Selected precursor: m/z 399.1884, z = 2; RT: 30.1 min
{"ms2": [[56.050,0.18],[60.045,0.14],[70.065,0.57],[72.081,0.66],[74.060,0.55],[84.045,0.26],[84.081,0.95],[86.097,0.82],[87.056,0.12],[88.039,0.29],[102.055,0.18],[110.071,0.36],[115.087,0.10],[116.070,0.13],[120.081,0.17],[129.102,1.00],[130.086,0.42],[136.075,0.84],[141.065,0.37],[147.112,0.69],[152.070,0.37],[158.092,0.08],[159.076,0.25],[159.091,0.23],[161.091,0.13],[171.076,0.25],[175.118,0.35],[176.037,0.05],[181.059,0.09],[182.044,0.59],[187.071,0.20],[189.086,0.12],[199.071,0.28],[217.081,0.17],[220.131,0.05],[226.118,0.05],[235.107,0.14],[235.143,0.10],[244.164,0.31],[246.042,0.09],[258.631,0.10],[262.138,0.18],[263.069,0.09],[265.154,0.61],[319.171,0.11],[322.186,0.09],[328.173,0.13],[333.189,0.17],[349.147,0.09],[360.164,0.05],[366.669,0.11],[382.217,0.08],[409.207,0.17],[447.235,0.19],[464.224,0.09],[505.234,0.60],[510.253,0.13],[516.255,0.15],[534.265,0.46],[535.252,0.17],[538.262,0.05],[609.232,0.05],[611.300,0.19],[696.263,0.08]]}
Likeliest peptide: ADTTFDK
Confidence: probable
Modified residues: none | Elemental formula: C34H52N8O14 | Calculated monoisotopic mass: 796.3603 Da | Precursor mass error: +2.4 ppm | Explained intensity: 31% | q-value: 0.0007 | Protein: GPI ethanolamine phosphate transferase 1 (MCD4, P36051) | Position in protein: 61-67 | Neutral mass: 796.362 Da | Residues the ladder does not order: A1-D2
Annotated peaks: 74.060 [T immonium]; 84.081 [K-17 immonium]; 88.039 [D immonium]; 120.081 [F immonium]; 129.102 [y1-18]; 130.086 [y1-17]; 147.112 [y1]; 159.076 [a2]; 187.071 [b2]; 262.138 [y2]; 409.207 [y3]; 510.253 [y4]; 611.300 [y5]

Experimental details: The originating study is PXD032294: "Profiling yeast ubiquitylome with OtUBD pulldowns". Species sampled: Saccharomyces cerevisiae. Recorded for this sample: material: whole cell lysate, affinity pulldown eluate; medium: YPD; time: mid-exponential phase. Proteolysis: trypsin. Mass spectrometer used: Q Exactive.